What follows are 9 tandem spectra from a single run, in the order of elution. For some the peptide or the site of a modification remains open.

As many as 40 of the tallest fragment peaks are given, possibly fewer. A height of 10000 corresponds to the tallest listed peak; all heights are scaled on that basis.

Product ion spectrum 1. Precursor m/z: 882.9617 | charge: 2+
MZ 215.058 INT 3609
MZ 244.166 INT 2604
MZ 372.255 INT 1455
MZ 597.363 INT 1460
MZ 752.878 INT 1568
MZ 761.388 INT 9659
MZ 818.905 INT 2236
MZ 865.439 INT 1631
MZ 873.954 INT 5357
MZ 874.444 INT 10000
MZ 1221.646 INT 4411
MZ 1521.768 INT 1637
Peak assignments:
y2+	244.166
y3+	372.255
y5+	597.363
b12-NH3++	752.878
b12++	761.388
y13++	818.905
precursor-H2O++	873.954
precursor-NH3++	874.444
y9+	1221.646
b12+	1521.768
Best candidate: KDNSVHW[Oxidation]ERPQKPK
Est. probability: 35%
Other candidates: -

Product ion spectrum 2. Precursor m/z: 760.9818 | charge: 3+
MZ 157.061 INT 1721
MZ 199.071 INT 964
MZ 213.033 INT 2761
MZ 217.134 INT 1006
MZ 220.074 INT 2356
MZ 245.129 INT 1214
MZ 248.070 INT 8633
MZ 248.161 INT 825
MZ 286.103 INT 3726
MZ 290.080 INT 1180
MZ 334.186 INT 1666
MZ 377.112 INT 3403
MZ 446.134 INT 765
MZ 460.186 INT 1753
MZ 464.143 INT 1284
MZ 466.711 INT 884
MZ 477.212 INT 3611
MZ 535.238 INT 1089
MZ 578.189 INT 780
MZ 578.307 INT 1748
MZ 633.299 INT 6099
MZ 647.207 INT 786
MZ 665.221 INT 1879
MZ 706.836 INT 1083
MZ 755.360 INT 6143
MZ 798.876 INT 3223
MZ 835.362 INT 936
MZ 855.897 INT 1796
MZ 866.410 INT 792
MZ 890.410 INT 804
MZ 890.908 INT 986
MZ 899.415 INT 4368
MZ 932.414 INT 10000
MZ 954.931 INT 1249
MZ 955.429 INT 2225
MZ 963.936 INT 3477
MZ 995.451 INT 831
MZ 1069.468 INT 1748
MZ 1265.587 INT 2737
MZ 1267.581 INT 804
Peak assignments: no assignments
Best candidate: no confident match

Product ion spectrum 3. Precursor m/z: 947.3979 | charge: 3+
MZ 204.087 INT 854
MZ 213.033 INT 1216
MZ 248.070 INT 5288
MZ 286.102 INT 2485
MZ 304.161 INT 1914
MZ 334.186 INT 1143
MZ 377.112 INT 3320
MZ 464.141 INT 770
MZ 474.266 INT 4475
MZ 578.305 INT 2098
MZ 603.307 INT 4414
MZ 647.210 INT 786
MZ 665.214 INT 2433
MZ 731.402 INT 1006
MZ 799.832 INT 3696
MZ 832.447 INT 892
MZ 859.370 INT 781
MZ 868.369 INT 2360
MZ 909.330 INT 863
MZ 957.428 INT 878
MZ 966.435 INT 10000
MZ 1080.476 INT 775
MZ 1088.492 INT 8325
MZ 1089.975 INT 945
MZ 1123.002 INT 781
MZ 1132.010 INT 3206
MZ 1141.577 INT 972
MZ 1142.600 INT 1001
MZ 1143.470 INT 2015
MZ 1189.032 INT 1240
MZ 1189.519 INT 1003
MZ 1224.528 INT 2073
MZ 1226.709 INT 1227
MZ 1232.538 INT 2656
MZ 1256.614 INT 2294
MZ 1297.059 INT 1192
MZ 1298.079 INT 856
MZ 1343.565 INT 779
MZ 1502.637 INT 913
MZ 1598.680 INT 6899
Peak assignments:
b2+	248.070
y2+	304.161
internal PVH	334.186
b3+	377.112
b4+	464.141
y4+	474.266
internal PFPVH	578.305
y5+	603.307
b6-H2O+	647.210
b6+	665.214
y6+	731.402
y14++	799.832
y7+	832.447
y15-H2O++	859.370
y15++	868.369
b8+	909.330
y17-H2O++	957.428
y17++	966.435
y19++	1088.492
y20-H2O++	1123.002
y20++	1132.010
y9+	1143.470
y21++	1189.032
b11-H2O+	1224.528
y22++	1232.538
y23++	1297.059
y11+	1343.565
y14+	1598.680
Best candidate: SC[Carbamidomethyl]ESNSPFPVHPGTAEC[Trioxidation]C[Carbamidomethyl]TKEGLER
Est. probability: 85%
Other candidates: -

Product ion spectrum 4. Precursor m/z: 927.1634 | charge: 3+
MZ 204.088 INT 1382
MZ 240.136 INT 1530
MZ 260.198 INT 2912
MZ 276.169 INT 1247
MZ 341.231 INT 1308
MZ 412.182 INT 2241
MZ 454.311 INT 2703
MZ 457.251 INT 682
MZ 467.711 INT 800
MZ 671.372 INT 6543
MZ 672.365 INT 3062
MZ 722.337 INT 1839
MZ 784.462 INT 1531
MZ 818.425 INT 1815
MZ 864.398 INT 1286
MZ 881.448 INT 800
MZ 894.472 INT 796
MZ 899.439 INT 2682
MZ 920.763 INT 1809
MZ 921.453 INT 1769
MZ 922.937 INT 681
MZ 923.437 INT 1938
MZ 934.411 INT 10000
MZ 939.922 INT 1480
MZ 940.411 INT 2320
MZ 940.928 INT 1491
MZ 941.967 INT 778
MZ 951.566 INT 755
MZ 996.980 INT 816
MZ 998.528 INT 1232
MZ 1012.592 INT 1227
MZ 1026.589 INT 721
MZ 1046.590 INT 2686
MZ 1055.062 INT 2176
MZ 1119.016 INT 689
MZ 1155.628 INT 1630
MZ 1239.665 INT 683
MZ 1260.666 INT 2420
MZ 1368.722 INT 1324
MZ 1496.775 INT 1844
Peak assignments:
y2+	260.198
b3+	341.231
internal PAQD	412.182
b4+	454.311
y6+	671.372
y7+	784.462
b16++	941.967
b9+	951.566
b17++	998.528
y9+	1026.589
b18++	1055.062
y10+	1155.628
b11+	1239.665
b22++	1260.666
b12+	1368.722
b13+	1496.775
Best candidate: ALRLPPTTTC[Carbamidomethyl]QQ[Deamidated]QKEELLPAQDIK
Est. probability: 50%
Other candidates: ALRLPPTTTC[Carbamidomethyl]QQQ[Deamidated]KEELLPAQDIK [35%]; ALRLPPTTTC[Carbamidomethyl]Q[Deamidated]QQKEELLPAQDIK [5%]
The site of the modification is ambiguous.

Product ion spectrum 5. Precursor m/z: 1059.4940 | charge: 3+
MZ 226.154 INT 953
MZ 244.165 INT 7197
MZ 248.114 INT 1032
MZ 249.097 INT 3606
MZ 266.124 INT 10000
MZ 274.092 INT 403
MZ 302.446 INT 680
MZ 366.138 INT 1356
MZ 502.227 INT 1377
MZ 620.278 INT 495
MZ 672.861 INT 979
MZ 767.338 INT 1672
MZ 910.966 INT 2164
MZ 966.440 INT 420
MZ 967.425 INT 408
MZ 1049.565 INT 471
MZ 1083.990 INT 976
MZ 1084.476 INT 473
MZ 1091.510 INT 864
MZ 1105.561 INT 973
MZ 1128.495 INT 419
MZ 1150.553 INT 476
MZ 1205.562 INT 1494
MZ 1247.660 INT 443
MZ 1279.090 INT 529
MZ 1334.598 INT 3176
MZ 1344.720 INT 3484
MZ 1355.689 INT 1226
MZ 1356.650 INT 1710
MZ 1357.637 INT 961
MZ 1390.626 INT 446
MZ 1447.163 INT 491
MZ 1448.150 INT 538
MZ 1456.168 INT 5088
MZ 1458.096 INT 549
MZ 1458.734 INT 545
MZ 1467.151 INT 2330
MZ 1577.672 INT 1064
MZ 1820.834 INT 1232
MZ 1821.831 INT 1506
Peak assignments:
y2-H2O+	226.154
y2+	244.165
b2-H2O+	248.114
b2-NH3+	249.097
b2+	266.124
internal PQEF	502.227
b5+	620.278
b6+	767.338
y16-H2O++	966.440
b9+	1128.495
y9+	1150.553
y20++	1205.562
y21++	1279.090
y22-H2O++	1334.598
y24-H2O++	1447.163
y24++	1456.168
b24++	1467.151
y15+	1820.834
y15+ iso1	1821.831
Best candidate: HQPQEFPTYVEPTN[Deamidated]DEIC[Carbamidomethyl]EAFRKDPK
Est. probability: 75%
Other candidates: -

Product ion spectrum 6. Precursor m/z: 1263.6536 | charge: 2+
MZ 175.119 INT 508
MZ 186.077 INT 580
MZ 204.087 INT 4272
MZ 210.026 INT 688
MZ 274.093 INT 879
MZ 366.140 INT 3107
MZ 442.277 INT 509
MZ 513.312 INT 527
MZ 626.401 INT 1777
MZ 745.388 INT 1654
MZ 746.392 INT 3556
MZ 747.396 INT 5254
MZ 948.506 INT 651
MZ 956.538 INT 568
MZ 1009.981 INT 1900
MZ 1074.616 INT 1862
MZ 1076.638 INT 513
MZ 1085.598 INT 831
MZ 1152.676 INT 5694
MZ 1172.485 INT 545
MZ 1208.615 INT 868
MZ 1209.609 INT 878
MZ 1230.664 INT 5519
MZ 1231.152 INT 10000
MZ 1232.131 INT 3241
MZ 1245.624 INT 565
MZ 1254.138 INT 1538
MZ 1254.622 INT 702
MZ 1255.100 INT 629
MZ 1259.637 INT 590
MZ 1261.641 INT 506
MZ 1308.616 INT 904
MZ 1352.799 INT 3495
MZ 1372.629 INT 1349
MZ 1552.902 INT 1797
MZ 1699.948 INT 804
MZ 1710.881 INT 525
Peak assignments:
y1+	175.119
y4+	442.277
y5+	513.312
y6+	626.401
y9+	956.538
y11+	1152.676
precursor-H2O++	1254.138
y13+	1352.799
y15+	1552.902
y16+	1699.948
Best candidate: QEDMKGHFSISIPVKSDIAPVAR with an M+1 precursor
Est. probability: 50%
Other candidates: Q[Deamidated]EDMKGHFSISIPVKSDIAPVAR [40%]
The extra dalton could be deamidation or an isotope peak.

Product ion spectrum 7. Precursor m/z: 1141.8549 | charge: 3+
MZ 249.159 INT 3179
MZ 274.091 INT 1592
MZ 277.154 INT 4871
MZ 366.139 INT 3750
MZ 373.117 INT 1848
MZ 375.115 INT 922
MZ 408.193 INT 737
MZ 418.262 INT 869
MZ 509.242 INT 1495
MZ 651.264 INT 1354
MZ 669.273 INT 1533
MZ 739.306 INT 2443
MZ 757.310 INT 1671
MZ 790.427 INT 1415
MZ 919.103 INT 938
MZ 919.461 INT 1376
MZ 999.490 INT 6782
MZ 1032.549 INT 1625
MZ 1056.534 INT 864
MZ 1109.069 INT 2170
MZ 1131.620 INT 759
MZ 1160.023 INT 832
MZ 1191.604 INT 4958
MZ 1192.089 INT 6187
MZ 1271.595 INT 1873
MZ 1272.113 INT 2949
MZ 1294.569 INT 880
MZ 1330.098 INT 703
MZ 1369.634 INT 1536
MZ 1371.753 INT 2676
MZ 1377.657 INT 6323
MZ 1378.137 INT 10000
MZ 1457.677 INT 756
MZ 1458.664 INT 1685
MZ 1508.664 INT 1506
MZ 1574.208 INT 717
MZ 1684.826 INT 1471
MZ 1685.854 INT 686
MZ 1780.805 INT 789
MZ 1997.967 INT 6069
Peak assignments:
a2+	249.159
b2+	277.154
internal C[Carbamidomethyl]PD	373.117
b3+	408.193
y4+	418.262
b4+	509.242
b5-H2O+	651.264
b5+	669.273
y8+	790.427
y9+	919.461
y19++	999.490
y10+	1032.549
y11+	1131.620
y23++	1191.604
y24++	1271.595
y26++	1377.657
y27++	1457.677
y16+	1684.826
y19+	1997.967
Best candidate: IYMTC[Carbamidomethyl]PDC[Carbamidomethyl]PSSIPTDSSNHQVLEAATESLAK with an M+1 precursor
Est. probability: 50%
Other candidates: -

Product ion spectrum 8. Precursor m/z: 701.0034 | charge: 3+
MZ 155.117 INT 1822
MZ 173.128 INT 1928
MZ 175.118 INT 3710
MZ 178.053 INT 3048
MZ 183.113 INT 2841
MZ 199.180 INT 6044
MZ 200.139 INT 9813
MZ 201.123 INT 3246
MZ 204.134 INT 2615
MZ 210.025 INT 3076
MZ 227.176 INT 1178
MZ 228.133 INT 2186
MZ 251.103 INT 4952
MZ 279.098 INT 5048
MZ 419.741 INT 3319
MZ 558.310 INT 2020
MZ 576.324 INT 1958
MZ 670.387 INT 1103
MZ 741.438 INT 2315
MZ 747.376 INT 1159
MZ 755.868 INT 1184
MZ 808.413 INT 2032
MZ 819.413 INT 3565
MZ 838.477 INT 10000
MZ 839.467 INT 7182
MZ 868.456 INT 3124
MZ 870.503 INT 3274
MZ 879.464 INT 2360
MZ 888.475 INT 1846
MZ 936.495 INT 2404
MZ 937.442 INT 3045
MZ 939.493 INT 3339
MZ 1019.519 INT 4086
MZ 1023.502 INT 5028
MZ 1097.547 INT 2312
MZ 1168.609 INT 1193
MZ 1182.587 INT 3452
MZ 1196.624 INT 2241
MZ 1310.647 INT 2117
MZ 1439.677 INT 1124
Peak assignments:
y1+	175.118
a2+	200.139
b2+	228.133
y4-H2O+	558.310
y4+	576.324
y12++	755.868
y6+	819.413
y15++	937.442
y8+	1019.519
y9+	1182.587
y10+	1310.647
y11+	1439.677
Best candidate: NLTDFAEQYSIQDW[Oxidation]AKR
Est. probability: 75%
Other candidates: -

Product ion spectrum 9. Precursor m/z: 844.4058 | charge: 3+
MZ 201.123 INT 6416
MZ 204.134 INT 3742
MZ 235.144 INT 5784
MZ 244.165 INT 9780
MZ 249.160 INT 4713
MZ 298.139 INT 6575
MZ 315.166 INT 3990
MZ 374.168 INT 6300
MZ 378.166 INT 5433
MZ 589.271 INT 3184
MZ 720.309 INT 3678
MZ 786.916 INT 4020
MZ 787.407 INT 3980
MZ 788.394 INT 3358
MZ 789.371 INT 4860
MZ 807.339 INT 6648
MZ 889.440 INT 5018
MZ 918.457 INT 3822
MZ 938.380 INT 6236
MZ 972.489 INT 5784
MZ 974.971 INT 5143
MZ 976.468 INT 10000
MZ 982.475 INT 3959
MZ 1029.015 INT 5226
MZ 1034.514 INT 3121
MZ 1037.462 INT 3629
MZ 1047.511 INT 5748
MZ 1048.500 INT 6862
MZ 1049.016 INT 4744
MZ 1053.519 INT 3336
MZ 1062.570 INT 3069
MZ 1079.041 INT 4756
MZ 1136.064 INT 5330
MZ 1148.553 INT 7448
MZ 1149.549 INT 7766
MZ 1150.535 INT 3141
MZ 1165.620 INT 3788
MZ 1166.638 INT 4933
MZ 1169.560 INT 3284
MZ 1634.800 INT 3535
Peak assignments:
b3-H2O+	298.139
internal ASTN	374.168
y7+	788.394
y8+	889.440
y9+	976.468
y19++	1034.514
y10+	1047.511
y11+	1148.553
y11+ iso1	1149.549
y15+	1634.800
Best candidate: N[Deamidated]SLFFSAQPFEITASTNNEGNLK with an M+1 precursor
Est. probability: 60%
Other candidates: NSLFFSAQ[Deamidated]PFEITASTNNEGNLK with an M+1 precursor [25%]

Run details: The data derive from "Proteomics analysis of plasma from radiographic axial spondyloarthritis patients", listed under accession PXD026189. Origin (species): Homo sapiens. Recorded for this sample: material: depleted plasma; time: baseline; treatment: none (pre-treatment); clinical group: axial spondyloarthritis, responder. The proteins were cleaved with trypsin. Analysis was carried out on Q Exactive HF.